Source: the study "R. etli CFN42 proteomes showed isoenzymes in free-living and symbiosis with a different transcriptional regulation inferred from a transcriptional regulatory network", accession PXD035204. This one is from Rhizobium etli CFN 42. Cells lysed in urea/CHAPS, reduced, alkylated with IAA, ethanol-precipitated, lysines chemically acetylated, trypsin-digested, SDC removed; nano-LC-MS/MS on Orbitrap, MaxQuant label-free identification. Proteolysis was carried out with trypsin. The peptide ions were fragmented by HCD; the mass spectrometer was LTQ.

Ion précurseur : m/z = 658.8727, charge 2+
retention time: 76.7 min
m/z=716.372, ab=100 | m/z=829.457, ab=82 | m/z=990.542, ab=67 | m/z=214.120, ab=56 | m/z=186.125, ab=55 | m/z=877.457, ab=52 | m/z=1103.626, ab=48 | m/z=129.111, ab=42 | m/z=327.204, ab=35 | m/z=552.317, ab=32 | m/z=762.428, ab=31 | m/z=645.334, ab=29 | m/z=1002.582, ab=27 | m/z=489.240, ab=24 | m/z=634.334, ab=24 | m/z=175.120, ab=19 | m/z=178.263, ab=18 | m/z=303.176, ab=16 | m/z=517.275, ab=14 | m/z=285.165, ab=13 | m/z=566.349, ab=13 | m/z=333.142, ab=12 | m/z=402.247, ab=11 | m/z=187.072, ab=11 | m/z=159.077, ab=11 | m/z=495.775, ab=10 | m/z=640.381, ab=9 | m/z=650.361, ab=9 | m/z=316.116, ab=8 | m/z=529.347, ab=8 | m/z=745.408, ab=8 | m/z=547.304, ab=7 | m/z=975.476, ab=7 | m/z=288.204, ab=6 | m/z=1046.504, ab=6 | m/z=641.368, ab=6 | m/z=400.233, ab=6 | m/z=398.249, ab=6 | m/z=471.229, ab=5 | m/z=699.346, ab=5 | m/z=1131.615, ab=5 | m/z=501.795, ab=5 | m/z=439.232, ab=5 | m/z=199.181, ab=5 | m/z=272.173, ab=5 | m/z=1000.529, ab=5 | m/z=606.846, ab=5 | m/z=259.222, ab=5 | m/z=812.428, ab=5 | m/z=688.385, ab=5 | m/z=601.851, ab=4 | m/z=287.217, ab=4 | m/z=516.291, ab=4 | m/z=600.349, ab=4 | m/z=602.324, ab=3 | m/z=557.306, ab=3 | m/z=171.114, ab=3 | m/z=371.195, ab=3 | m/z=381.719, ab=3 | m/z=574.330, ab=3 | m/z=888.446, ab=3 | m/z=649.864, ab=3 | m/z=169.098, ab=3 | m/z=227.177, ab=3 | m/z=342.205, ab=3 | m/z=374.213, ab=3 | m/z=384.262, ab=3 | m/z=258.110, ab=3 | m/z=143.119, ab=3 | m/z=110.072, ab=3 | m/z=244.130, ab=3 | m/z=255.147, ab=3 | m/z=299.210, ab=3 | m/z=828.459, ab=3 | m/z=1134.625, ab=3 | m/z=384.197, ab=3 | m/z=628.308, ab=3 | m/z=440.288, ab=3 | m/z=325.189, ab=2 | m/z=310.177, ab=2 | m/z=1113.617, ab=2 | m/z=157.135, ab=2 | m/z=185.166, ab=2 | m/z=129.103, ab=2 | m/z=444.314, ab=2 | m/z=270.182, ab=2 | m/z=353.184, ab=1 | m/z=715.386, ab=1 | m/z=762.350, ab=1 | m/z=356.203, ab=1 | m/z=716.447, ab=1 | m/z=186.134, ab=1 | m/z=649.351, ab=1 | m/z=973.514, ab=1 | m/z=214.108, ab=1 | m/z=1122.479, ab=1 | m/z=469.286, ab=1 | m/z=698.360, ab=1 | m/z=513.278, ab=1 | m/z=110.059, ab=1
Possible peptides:
1. NVIIDKSFGAPR, probability 0.99
Formula: C59H97N17O17
Mass error: +4.6 ppm
Intensity explained: 45%
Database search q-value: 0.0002
Organism: Rhizobium etli
Precursor neutral mass: 1315.731 Da
Order taken from the database: G9-A10
Peak annotations: y1+ = 175.120, y2+ = 272.173, y4+ = 400.233, y5+ = 547.304, y6+ = 634.334, y7+ = 762.428, y7++ = 381.719, y8+ = 877.457, y8++ = 439.232, y9+ = 990.542, y9++ = 495.775, y10+ = 1103.626, y10++ = 552.317, y11++ = 601.851, b2+ = 214.120, b3+ = 327.204, b4+ = 440.288, y2-NH3+ = 255.147, y7-NH3+ = 745.408, y9-NH3+ = 973.514, b3-NH3+ = 310.177, a2+ = 186.125, a3+ = 299.210, prec-H2O++ = 649.864, prec-NH3++ = 650.361, internal AP = 169.098, internal II-CO = 199.181, internal II = 227.177, internal DK = 244.130, internal IID = 342.205